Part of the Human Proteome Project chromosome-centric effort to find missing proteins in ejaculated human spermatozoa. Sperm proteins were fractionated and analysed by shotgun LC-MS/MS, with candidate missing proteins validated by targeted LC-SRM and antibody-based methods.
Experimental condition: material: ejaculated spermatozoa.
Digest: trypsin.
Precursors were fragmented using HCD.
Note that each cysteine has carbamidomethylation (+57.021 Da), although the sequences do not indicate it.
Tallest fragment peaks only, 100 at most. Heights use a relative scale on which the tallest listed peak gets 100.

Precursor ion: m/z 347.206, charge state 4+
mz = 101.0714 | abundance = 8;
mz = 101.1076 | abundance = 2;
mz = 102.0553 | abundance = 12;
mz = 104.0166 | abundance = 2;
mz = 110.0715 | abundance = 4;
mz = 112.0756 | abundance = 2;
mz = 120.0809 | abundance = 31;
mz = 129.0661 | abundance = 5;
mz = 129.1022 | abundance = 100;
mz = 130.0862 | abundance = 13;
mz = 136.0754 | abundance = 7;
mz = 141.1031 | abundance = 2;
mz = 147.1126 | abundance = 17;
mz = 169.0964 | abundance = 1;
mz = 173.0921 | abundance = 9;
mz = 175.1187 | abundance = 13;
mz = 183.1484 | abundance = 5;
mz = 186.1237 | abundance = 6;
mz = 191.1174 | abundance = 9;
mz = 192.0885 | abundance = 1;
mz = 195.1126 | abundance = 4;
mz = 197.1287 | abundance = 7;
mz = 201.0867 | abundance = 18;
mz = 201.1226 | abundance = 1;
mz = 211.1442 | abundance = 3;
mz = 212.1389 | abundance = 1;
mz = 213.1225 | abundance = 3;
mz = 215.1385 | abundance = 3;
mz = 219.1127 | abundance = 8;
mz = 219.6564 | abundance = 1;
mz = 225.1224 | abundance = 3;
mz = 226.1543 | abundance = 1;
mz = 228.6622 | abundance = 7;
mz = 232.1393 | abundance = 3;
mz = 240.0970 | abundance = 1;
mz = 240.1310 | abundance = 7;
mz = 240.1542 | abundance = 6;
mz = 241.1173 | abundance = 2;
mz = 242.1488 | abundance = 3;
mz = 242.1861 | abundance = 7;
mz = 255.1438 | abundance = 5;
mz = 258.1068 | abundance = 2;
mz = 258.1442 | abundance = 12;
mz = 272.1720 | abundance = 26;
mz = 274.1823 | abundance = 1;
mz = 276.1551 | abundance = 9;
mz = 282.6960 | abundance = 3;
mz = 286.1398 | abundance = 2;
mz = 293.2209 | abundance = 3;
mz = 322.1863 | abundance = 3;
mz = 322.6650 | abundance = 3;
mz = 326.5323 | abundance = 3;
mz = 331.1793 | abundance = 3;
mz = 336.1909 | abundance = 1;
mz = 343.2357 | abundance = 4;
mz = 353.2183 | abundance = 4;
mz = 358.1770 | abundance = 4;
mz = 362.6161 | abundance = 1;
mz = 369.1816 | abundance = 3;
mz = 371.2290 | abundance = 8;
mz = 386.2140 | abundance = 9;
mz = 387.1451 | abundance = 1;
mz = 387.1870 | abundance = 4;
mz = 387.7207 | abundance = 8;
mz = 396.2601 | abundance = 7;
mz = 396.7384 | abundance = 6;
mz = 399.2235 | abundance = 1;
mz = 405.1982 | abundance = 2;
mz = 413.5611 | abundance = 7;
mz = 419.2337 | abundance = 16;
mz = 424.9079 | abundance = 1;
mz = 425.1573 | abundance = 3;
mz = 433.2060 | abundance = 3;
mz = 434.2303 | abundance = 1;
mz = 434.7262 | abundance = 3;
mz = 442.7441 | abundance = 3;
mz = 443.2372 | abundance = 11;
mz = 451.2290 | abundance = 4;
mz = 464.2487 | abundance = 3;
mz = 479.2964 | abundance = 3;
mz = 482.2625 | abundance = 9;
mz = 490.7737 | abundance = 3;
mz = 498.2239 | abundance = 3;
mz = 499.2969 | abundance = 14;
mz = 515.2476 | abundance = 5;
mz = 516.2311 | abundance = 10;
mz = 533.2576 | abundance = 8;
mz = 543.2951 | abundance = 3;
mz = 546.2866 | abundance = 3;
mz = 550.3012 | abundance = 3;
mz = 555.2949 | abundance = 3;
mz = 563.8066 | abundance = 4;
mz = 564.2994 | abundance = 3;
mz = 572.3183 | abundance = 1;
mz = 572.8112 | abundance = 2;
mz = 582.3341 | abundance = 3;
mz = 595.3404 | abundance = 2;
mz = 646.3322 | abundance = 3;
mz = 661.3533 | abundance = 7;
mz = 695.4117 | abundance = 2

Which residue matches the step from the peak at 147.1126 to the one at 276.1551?
They sit 129.0425 apart, and that matches glutamate (E) (residue mass 129.0426).

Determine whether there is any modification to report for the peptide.
Negative.

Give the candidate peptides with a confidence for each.
1. LKELQLKQEEK [near certain, 99%]

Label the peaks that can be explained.
129.1022 y1-H2O, 147.1126 y1, 130.0862 y1-NH3, 102.0553 immonium E, 258.1442 y2-H2O, 443.2372 y7-NH3++, 516.2311 y4-NH3, 276.1551 y2, 101.0714 immonium Q, 387.7207 y6++, 533.2576 y4, 371.2290 b3, 242.1861 b2, 661.3533 y5, 515.2476 y4-H2O, 343.2357 a3, 353.2183 b3-H2O, 387.1870 y3-H2O, 563.8066 y9-H2O++, 564.2994 y9-NH3++, 322.6650 y5-NH3++, 331.1793 y5++, 442.7441 y7-H2O++, 572.8112 y9++, 101.1076 immonium K, 405.1982 y3, 595.3404 b5-NH3, 424.9079 y10+++

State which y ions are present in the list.
y1, y2, y3, y4, y5, y6, y9 and y10.

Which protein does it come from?
Meiosis-specific nuclear structural protein 1 (MNS1, Q8NEH6), residues 82 to 92.

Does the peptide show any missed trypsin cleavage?
2, namely after K2 and K7.

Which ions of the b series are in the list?
b2 and b3.